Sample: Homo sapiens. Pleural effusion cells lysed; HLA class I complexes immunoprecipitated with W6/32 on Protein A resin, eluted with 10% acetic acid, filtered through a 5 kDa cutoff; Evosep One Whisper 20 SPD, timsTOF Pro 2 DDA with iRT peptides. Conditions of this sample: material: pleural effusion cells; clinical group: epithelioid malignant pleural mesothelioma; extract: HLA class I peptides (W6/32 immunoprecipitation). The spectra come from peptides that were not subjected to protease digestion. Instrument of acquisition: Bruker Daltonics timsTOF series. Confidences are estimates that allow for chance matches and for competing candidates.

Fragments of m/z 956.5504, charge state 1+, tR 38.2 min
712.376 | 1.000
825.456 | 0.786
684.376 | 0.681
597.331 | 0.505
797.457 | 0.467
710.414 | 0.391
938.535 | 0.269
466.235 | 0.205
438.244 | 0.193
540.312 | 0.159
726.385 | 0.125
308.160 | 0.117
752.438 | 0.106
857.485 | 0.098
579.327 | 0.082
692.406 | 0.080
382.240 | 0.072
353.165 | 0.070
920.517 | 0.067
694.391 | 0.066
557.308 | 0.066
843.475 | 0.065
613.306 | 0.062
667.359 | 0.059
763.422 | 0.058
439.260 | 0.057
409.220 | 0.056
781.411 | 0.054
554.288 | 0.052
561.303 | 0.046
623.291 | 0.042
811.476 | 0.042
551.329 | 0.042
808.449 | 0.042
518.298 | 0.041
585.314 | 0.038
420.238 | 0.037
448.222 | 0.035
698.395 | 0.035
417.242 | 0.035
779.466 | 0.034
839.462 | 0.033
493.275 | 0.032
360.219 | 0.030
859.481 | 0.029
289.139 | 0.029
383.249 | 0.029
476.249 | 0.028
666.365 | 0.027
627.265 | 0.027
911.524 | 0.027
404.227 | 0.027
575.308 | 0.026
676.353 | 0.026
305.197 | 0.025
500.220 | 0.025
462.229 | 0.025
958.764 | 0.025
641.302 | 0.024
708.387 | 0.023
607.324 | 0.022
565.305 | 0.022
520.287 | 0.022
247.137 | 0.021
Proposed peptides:
  VFIGTGHLL | almost certain, 99%
Modifications: none; Error: -6.3 ppm; Source protein: Leucine-rich repeat serine/threonine-protein kinase 2 (LRRK2, Q5S007); Position in protein: 619-627; Observed mass: 955.543 Da
Peak annotations: 247.14 -> b2; 360.22 -> b3; 382.24 -> y3; 383.25 -> y3 M+1; 409.22 -> internal TGHL; 417.24 -> b4; 439.26 -> y4; 518.30 -> b5; 540.31 -> y5; 557.31 -> b6-H2O; 575.31 -> b6; 579.33 -> y6-H2O; 597.33 -> y6; 684.38 -> a7; 692.41 -> y7-H2O; 710.41 -> y7; 712.38 -> b7; 797.46 -> a8; 825.46 -> b8; 839.46 -> y8-H2O; 857.49 -> y8; 938.54 -> precursor-H2O